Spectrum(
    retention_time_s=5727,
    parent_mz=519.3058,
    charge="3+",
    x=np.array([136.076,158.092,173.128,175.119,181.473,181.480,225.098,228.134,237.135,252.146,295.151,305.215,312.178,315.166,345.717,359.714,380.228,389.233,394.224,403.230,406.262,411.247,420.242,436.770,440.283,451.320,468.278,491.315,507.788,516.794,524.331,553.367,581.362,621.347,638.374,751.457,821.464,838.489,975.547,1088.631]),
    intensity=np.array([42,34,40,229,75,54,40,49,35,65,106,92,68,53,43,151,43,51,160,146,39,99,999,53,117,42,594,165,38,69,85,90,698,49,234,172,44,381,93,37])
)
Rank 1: [+304.2071]-YLHSLNIVHR
Confidence: 99%
Could also be: nothing close
PTMs: a TMTpro tag on the N-terminus
Monoisotopic mass: 1554.8955 Da
Error: +0.0 ppm
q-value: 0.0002
Observed mass: 1554.896 Da
Order not fixed by the main ion series: none
Marked peaks:
* 175.119 = y1
* 312.178 = y2
* 411.247 = y3
* 524.331 = y4
* 638.374 = y5
* 751.457 = y6
* 838.489 = y7
* 975.547 = y8
* 1088.631 = y9
* 468.278 = b1
* 581.362 = b2
* 359.714 = b3++
* 403.230 = b4++
* 516.794 = b6++
* 158.092 = y1-NH3
* 295.151 = y2-NH3
* 394.224 = y3-NH3
* 621.347 = y5-NH3
* 821.464 = y7-NH3
* 507.788 = b6-H2O++
* 440.283 = a1
* 553.367 = a2
* 225.098 = int HS
* 228.134 = int LN
* 237.135 = int VH
* 315.166 = int SLN
* 136.076 = Imm-Y
* 305.215 = tag ion

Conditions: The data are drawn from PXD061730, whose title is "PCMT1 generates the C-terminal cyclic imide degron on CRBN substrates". The study's record names Homo sapiens and Mus musculus. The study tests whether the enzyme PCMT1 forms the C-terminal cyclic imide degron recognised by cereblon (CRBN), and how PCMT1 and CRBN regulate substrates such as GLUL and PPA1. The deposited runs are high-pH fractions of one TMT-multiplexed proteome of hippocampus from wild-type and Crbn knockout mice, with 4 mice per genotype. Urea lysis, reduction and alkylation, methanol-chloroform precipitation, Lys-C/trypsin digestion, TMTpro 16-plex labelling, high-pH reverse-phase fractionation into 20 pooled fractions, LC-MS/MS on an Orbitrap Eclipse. Experimental condition: run type: fraction series; material: hippocampus; tmt channels: wild type and Crbn knockout mice (4 each); fraction: 10. enzyme=trypsin. Spectra were recorded on Orbitrap Eclipse using HCD fragmentation.